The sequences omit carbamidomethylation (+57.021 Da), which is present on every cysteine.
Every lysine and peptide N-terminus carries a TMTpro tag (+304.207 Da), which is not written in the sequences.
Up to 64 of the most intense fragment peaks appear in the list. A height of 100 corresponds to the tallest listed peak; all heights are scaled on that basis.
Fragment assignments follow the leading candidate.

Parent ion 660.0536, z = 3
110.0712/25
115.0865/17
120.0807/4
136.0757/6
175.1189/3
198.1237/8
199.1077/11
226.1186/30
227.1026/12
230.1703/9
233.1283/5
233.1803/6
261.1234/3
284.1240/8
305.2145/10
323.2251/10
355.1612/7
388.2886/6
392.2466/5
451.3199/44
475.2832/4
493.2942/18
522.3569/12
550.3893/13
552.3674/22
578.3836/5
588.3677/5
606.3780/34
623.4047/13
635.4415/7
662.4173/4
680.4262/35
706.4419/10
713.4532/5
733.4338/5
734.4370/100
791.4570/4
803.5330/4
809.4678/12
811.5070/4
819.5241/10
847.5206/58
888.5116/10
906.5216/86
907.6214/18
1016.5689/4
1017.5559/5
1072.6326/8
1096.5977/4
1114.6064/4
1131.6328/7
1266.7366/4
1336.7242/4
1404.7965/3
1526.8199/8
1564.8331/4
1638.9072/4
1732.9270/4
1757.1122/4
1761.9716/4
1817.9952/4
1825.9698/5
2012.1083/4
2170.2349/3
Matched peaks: 451.32 y(1), 552.37 y(2), 623.40 y(3), 680.43 y(4), 809.47 y(5), 906.52 y(6), 1131.63 y(8), 392.25 b(1), 493.29 b(2), 606.38 b(3), 734.44 b(4), 847.52 b(5), 1072.63 b(7), 662.42 y(4)-H2O, 791.46 y(5)-H2O, 888.51 y(6)-H2O, 1016.57 y(7)-H2O, 1017.56 y(7)-NH3, 1114.61 y(8)-NH3, 475.28 b(2)-H2O, 588.37 b(3)-H2O, 578.38 a(3), 706.44 a(4), 819.52 a(5), 198.12 int. PQ-CO, 199.11 int. PE-CO, 226.12 int. PQ, 227.10 int. PE, 284.12 int. PEG, 355.16 int. QPE, 305.21 cleaved tag
Best candidate: STLQLPQPEGATK (99%)
Modified residues: only the fixed ones
Formula: C75[13C]14H150N18[15N]4O27
Calculated mass: 1977.1392 Da
Mass error: -0.1 ppm
Matched intensity: 73%
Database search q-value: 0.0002
Source protein: Regulating synaptic membrane exocytosis protein 3 (Rims3, Q9JIR3)
Position in protein: 65-77
Taxon: Rattus norvegicus
Observed mass: 1977.139 Da
Order taken from the database: P6-Q7

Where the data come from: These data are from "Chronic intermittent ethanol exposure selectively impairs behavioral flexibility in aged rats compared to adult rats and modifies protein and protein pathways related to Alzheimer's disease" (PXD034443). In terms of species, the sample is from Rattus norvegicus. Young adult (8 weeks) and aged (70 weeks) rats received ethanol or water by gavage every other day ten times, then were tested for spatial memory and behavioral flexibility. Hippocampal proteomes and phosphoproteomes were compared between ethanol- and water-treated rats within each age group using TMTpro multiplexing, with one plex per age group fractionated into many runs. Sample details: material: hippocampus; time: aged (70 weeks old at start); tmt mix: ethanol gavage and water gavage rats; fraction: 6. Digestion enzyme: trypsin. Tandem mass spectra were obtained on Q Exactive HF.